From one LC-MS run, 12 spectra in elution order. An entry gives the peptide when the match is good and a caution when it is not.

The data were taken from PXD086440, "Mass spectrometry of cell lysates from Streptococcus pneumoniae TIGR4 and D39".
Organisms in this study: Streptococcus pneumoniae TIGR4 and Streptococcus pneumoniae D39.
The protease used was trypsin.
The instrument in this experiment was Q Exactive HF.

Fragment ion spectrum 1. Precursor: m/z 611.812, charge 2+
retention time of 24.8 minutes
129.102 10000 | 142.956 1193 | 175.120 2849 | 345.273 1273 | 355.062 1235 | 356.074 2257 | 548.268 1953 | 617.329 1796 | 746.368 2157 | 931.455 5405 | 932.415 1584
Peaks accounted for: 175.120 [y1 +R] | 617.329 [y5] | 746.368 [y6 +E] | 931.455 [y8 +GQ]
Match: KYGQEEANKR, 90%
Modifications: none
Explained intensity: 39%
Protein's organism: Streptococcus pneumoniae
Order not fixed by the main ion series: K1-Y2, G3-Q4, E6-K9

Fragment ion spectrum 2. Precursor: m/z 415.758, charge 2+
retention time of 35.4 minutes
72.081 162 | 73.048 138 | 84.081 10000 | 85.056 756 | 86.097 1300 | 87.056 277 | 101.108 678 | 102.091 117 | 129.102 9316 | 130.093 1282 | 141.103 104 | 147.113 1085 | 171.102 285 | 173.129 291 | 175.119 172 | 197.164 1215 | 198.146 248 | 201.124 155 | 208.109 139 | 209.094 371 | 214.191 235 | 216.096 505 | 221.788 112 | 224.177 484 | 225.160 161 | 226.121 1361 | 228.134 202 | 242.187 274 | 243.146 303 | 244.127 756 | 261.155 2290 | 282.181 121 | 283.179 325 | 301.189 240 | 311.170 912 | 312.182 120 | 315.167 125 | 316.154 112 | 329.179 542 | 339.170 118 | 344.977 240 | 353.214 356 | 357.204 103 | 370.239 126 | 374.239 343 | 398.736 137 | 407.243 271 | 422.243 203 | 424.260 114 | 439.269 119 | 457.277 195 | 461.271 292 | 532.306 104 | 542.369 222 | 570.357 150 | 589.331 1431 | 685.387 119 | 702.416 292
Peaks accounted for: 147.113 [y1 +K] | 261.155 [y2 +N] | 374.239 [y3 +I] | 461.271 [y4 +S] | 532.306 [y5 +A] | 589.331 [y6 +G] | 702.416 [y7 +L] | 242.187 [b2 +KL] | 457.277 [b5 +GAS] | 570.357 [b6 +I] | 129.102 [y1-H2O] | 243.146 [y2-H2O] | 244.127 [y2-NH3] | 685.387 [y7-NH3] | 224.177 [b2-H2O] | 225.160 [b2-NH3] | 282.181 [b3-NH3] | 353.214 [b4-NH3] | 439.269 [b5-H2O] | 101.108 [a1] | 214.191 [a2] | 542.369 [a6] | 407.243 [prec-NH3++] | 216.096 [internal GAS] | 315.167 [internal SIN] | 329.179 [internal LGAS] | 84.081 [K-NH3 immonium] | 86.097 [L/I immonium] | 87.056 [N immonium]
Match: KLGASINK, 99%
Modifications: none
Explained intensity: 77%
Protein's organism: Streptococcus pneumoniae
Order not fixed by the main ion series: none

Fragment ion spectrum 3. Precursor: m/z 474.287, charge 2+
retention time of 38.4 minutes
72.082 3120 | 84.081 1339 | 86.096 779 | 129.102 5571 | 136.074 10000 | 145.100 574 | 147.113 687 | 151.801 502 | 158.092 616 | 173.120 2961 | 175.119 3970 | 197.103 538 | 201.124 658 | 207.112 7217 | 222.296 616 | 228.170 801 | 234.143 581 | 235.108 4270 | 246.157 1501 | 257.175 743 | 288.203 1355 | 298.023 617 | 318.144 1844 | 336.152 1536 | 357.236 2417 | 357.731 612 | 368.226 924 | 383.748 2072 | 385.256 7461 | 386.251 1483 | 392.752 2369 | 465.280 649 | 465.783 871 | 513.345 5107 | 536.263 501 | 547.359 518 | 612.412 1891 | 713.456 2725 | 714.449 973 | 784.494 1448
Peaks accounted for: 175.119 [y1 +R] | 288.203 [y2 +I] | 385.256 [y3 +P] | 513.345 [y4 +K] | 257.175 [y4++] | 612.412 [y5 +V] | 713.456 [y6 +T] | 357.236 [y6++] | 784.494 [y7 +A] | 392.752 [y7++] | 235.108 [b2 +YA] | 336.152 [b3 +T] | 158.092 [y1-NH3] | 368.226 [y3-NH3] | 383.748 [y7-H2O++] | 318.144 [b3-H2O] | 207.112 [a2] | 465.280 [prec-H2O++] | 465.783 [prec-NH3++] | 228.170 [internal VK] | 72.082 [V immonium] | 84.081 [K-NH3 immonium] | 86.096 [L/I immonium] | 136.074 [Y immonium]
Match: YATVKPIR, 99%
Modifications: none
Explained intensity: 78%
Protein's organism: Streptococcus pneumoniae
Order not fixed by the main ion series: none

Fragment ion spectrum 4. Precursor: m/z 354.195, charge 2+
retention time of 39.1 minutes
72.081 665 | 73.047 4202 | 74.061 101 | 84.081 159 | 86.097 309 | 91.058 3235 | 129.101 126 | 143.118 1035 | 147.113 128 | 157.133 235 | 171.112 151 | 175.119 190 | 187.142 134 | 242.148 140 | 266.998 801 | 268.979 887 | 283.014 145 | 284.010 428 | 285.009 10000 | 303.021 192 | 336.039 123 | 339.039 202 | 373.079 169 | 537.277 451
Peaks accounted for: 175.119 [y1 +R] | 537.277 [y5] | 171.112 [b2 +VA] | 242.148 [b3 +A] | 143.118 [a2] | 72.081 [V immonium]
Match: VAASGFR, 80% or another sequence or form, 20%

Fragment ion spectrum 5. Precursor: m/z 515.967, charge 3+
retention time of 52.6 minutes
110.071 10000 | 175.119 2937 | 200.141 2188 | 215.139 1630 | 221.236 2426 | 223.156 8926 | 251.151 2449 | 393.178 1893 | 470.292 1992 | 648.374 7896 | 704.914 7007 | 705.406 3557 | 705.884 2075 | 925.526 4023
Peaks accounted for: 175.119 [y1 +R] | 648.374 [y12++] | 704.914 [y13++ +I] | 251.151 [b2 +HI] | 223.156 [a2] | 215.139 [internal IT] | 110.071 [H immonium]
Match: HITLRPEGTAPVVR, 90%
Modifications: none
Explained intensity: 69%
Protein's organism: Streptococcus pneumoniae
Order not fixed by the main ion series: T3-V13

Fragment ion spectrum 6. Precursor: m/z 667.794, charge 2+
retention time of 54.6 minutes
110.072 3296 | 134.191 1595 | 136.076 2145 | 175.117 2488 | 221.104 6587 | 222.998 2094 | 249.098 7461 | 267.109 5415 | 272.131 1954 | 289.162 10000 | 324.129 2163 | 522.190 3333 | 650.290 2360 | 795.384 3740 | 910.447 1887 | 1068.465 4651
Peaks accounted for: 175.117 [y1 +R] | 289.162 [y2 +N] | 795.384 [y6] | 1068.465 [y9 +GTD] | 267.109 [b2 +EH] | 324.129 [b3 +G] | 272.131 [y2-NH3] | 249.098 [b2-H2O] | 522.190 [b5-H2O] | 110.072 [H immonium]
Match: EHGTDFLMDNR, 99%
Modifications: none
Explained intensity: 73%
Protein's organism: Streptococcus pneumoniae
Order not fixed by the main ion series: E1-H2, T4-D5, F6-D9

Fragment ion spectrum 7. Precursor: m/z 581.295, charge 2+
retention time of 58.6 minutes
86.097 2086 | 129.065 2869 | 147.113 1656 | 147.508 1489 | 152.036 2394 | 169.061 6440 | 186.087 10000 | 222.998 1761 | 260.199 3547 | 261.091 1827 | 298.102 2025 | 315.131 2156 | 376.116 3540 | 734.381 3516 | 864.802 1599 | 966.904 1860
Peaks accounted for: 147.113 [y1 +K] | 260.199 [y2 +I] | 734.381 [y6] | 186.087 [b2 +GQ] | 315.131 [b3 +E] | 169.061 [b2-NH3] | 298.102 [b3-NH3] | 261.091 [internal ME] | 376.116 [internal DME] | 86.097 [L/I immonium]
Match: GQEIDMEVIK, 99%
Modifications: none
Explained intensity: 75%
Protein's organism: Streptococcus pneumoniae
Order not fixed by the main ion series: G1-Q2, D5-V8

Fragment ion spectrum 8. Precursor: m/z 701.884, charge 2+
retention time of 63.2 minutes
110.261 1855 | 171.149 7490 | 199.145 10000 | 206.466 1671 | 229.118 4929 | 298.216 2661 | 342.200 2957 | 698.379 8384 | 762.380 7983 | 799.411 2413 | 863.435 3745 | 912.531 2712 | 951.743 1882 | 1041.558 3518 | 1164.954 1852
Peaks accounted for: 762.380 [y6] | 863.435 [y7 +T] | 199.145 [b2 +VV] | 298.216 [b3 +V] | 698.379 [y6-CH4SO] | 1041.558 [y9-CH4SO] | 171.149 [a2] | 229.118 [internal VE] | 342.200 [internal VEL]
Match: VVVELTPETM[+15.9949]LR, 90%
Modifications: oxidation on M10
Explained intensity: 81%
Protein's organism: Streptococcus pneumoniae
Order not fixed by the main ion series: E4-L5, P7-R12

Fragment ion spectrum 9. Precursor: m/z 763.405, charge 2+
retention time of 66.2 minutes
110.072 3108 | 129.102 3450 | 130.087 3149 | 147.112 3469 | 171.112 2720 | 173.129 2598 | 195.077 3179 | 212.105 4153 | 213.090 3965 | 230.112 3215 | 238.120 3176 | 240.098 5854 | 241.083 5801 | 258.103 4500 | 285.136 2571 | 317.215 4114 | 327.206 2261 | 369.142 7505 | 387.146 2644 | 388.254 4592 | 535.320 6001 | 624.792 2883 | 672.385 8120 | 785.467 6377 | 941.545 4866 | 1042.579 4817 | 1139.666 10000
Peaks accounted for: 147.112 [y1 +K] | 317.215 [y3 +GL] | 388.254 [y4 +A] | 535.320 [y5 +F] | 672.385 [y6 +H] | 785.467 [y7 +I] | 941.545 [y9 +GV] | 1042.579 [y10 +T] | 1139.666 [y11 +P] | 258.103 [b2 +QE] | 387.146 [b3 +E] | 129.102 [y1-H2O] | 130.087 [y1-NH3] | 240.098 [b2-H2O] | 241.083 [b2-NH3] | 369.142 [b3-H2O] | 624.792 [b12-H2O++] | 230.112 [a2] | 171.112 [internal GL] | 110.072 [H immonium]
Match: QEEPTGVIHFAGLK, 99%
Modifications: none
Explained intensity: 82%
Protein's organism: Streptococcus pneumoniae
Order not fixed by the main ion series: Q1-E2, G6-V7, G12-L13

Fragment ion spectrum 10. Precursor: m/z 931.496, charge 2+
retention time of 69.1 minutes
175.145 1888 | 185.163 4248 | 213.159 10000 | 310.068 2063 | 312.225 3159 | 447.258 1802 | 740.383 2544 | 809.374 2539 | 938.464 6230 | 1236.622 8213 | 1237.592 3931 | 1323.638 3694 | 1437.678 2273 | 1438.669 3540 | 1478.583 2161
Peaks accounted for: 740.383 [y6] | 938.464 [y8 +PT] | 1236.622 [y11 +PSN] | 1323.638 [y12 +S] | 1437.678 [y13 +N] | 213.159 [b2 +VL] | 312.225 [b3 +V] | 185.163 [a2] | 1438.669 [y13 isotope]
Match: VLVLNSPSNPTGMIYTR, 90%
Modifications: none
Explained intensity: 75%
Protein's organism: Streptococcus pneumoniae
Order not fixed by the main ion series: V1-L2, P7-N9, P10-T11, G12-R17

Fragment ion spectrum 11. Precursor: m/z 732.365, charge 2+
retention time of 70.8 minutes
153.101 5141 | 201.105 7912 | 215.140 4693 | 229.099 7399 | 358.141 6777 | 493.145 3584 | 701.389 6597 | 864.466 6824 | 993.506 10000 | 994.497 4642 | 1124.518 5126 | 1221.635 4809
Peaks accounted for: 701.389 [y6] | 864.466 [y7 +Y] | 993.506 [y8 +E] | 215.140 [a2] | 358.141 [internal PME]
Match: ELPMEYAVELNR, 90%
Modifications: none
Explained intensity: 47%
Protein's organism: Streptococcus pneumoniae
Order not fixed by the main ion series: E1-M4, A7-R12

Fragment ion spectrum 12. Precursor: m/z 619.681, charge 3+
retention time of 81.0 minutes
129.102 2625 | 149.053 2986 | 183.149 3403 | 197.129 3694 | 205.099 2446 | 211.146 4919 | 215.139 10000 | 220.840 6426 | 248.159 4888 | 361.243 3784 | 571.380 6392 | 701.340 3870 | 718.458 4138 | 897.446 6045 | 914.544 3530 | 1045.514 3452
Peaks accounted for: 248.159 [y2 +TK] | 361.243 [y3 +L] | 571.380 [y5 +PL] | 718.458 [y6 +F] | 129.102 [y1-H2O] | 215.139 [a2] | 183.149 [internal PL-CO] | 197.129 [internal PV] | 205.099 [internal FG] | 211.146 [internal PL]
Match: ELFGNRPEPVFPLLTK, 90%
Modifications: none
Explained intensity: 64%
Protein's organism: Streptococcus pneumoniae
Order not fixed by the main ion series: E1-V10, P12-L13, T15-K16